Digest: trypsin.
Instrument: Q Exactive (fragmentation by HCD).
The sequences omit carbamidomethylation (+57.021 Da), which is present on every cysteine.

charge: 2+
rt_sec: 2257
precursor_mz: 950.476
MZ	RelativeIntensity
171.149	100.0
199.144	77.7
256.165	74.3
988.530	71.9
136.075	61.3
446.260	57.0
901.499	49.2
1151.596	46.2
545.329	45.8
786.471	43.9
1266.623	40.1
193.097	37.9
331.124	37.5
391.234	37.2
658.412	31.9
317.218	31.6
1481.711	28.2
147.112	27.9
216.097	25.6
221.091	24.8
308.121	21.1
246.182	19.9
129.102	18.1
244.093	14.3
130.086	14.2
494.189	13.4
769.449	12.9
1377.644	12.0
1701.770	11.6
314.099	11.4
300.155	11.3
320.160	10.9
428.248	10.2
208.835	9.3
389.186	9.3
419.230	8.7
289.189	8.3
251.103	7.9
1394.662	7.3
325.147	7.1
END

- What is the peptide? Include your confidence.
  VVGYSQDYSN[Deamidated]QIVEAVK
Confidence: very high

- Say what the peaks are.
  a_2 at 171.15 | b_2 at 199.14 | b_3 at 256.17 | y_9 at 988.53 | imm(Y) at 136.08 | y_4 at 446.26 | y_8 at 901.50 | y_10 at 1151.60 | y_5 at 545.33 | y_7 at 786.47 | y_11 at 1266.62 | int GY-CO at 193.10 | int SQD at 331.12 | a_4 at 391.23 | y_6 at 658.41 | y_3 at 317.22 | y_13 at 1481.71 | y_1 at 147.11 | int SQ at 216.10 | int GY at 221.09 | y_2 at 246.18 | y_1-H2O at 129.10 | int QD at 244.09 | y_1-NH3 at 130.09 | int YSQD at 494.19 | y_7-NH3 at 769.45 | y_12-NH3 at 1377.64 | int VEA at 300.16 | int VGY at 320.16 | y_4-H2O at 428.25 | b_4 at 419.23 | int YS at 251.10

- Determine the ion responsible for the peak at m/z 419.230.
  The signal at m/z 419.230 is annotated b_4: the first 4 residues (VVGY), charge 1+.

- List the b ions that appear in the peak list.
  b2, b3 and b4.